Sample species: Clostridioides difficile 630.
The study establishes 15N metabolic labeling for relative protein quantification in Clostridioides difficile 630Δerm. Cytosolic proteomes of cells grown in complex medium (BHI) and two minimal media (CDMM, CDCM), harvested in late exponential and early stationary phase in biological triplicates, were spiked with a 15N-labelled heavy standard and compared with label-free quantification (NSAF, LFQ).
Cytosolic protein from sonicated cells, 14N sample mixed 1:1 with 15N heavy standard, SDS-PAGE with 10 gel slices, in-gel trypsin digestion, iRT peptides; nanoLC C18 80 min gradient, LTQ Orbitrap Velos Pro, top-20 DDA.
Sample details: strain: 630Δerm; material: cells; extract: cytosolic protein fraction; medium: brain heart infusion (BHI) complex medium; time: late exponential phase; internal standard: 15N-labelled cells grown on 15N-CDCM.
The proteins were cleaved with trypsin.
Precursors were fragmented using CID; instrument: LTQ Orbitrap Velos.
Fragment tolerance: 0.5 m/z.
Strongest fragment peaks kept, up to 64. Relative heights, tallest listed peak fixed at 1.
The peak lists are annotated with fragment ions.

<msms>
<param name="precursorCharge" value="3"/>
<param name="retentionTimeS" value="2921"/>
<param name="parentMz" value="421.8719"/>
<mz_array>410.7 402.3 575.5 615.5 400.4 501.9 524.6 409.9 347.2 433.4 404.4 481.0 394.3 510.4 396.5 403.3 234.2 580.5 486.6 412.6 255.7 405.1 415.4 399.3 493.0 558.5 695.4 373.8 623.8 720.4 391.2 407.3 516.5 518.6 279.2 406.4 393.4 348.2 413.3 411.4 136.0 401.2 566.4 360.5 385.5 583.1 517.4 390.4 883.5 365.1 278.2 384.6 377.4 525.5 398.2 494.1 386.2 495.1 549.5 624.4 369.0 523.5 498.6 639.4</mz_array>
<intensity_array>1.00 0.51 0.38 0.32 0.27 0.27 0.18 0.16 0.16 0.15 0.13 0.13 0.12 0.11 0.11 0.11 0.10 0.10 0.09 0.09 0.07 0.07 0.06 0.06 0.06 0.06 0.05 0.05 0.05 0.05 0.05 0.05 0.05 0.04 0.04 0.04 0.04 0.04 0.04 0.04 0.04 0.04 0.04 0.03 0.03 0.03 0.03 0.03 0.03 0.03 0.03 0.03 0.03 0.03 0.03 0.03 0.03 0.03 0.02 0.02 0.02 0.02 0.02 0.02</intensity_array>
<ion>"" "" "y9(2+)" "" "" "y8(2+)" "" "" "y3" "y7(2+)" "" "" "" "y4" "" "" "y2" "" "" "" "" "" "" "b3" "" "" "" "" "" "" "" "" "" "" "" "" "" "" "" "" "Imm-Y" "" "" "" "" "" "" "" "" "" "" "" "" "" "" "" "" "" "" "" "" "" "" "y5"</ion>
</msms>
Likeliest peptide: NFHPEEYISK [high, 99%]
Mods: none
Formula: C58H82N14O18
Monoisotopic mass: 1262.5932 Da
Explained intensity: 21%
Backbone bonds with an ion: 7 of 9
From protein: 3-oxoacyl-[acyl-carrier-protein] synthase 2 (fabF, Q18B43)
Residues: 55-64
Taxon: Clostridioides difficile